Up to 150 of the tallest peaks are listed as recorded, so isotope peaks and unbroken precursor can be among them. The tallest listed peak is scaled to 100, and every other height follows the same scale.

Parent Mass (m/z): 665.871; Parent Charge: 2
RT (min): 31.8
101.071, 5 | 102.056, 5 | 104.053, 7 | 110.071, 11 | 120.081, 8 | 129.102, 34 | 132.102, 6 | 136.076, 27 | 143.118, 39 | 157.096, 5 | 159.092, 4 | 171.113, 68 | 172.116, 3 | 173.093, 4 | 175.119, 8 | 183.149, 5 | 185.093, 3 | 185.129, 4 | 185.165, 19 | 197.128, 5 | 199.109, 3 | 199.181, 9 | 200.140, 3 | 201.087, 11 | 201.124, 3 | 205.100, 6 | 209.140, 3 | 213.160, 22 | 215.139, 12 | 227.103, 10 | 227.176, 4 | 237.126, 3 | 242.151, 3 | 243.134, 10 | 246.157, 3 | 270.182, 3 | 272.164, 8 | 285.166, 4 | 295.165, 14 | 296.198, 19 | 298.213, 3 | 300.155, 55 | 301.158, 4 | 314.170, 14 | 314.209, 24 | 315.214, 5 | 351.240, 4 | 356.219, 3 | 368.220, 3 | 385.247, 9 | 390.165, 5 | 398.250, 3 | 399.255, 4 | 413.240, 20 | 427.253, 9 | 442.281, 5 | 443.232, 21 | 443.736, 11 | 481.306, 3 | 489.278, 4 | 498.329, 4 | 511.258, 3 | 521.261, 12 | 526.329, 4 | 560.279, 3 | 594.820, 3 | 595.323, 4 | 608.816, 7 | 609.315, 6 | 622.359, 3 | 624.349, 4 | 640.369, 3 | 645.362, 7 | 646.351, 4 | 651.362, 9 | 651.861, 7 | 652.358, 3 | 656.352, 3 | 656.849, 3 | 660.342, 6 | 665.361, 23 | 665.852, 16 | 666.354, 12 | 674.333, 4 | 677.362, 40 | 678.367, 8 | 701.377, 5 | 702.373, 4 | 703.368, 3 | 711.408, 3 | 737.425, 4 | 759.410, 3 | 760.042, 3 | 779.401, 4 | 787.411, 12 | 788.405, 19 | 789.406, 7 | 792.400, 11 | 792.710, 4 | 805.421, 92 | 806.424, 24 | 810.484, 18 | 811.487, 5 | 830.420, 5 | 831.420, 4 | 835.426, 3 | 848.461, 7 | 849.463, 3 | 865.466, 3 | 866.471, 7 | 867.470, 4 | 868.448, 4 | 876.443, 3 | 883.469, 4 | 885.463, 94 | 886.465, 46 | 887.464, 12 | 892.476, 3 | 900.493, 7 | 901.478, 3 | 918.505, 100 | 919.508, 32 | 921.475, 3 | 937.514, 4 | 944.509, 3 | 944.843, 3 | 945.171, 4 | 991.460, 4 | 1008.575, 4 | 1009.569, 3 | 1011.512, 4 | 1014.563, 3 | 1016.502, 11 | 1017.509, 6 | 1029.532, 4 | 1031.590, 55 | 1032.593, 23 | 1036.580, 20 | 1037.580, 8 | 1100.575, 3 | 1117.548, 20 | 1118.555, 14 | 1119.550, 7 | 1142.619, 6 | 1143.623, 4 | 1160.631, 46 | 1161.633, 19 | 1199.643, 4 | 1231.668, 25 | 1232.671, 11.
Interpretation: VAELLQRPEYL
Reliability: 0.99
Modifications: none
Chemical formula: C61H99N15O18
Monoisotopic mass: 1329.7293 Da
Explained intensity: 55%
Bonds covered: 9 of 10
From protein: Dihydrolipoamide acetyltransferase component of pyruvate dehydrogenase complex (Amuc_0885, B2UQI3)
Position in protein: 414-424
Measured neutral mass: 1329.727 Da
Stretches of unproven order: P8-E9
Peaks accounted for: y1 +L (132.102); y2 +Y (295.165); y4 +PE (521.261); y5 +R (677.362); y6 +Q (805.421); y7 +L (918.505); y8 +L (1031.590); y9 +E (1160.631); y10 +A (1231.668); b2 +VA (171.113); b3 +E (300.155); b4 +L (413.240); b5 +L (526.329); b7 +QR (810.484); b9 +PE (1036.580); b10 +Y (1199.643); y6-H2O (787.411); y7-H2O (900.493); y7-NH3 (901.478); y8-NH3 (1014.563); y9-H2O (1142.619); a2 (143.118); a4 (385.247); a5 (498.329); int(AE-CO) (173.093); int(PE-CO) (199.109); int(LL-CO) (199.181); int(AE) (201.087); int(EL-CO) (215.139); int(PE) (227.103); int(LL) (227.176); int(LQ) (242.151); int(EL) (243.134); int(QR) (285.166); int(AEL) (314.170); int(ELL) (356.219); int(PEY) (390.165); int(LQR) (398.250); int(AELL) (427.253); imm. Q (101.071); imm. E (102.056); imm. Y (136.076); b2 13C (172.116); b3 13C (301.158); y5 13C (678.367); y6 13C (806.424); b7 13C (811.487); y7 13C (919.508); y8 13C (1032.593); b9 13C (1037.580); y9-H2O 13C (1143.623); y9 13C (1161.633); y10 13C (1232.671)

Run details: The biological material was derived from Akkermansia muciniphila ATCC BAA-835. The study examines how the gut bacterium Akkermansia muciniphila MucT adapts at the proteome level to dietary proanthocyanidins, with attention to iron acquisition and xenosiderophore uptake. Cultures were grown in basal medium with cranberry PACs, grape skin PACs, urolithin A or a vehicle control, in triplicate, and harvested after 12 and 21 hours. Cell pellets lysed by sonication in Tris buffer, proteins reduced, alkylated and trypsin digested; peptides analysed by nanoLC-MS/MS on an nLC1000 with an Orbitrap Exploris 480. Sample conditions: strain: MucT (ATCC BAA-835); material: cells; medium: basal medium; treatment: vehicle control; time: 21 h. The protein sample was treated with trypsin for digestion. Recorded with HCD fragmentation (instrument: Orbitrap Exploris 480).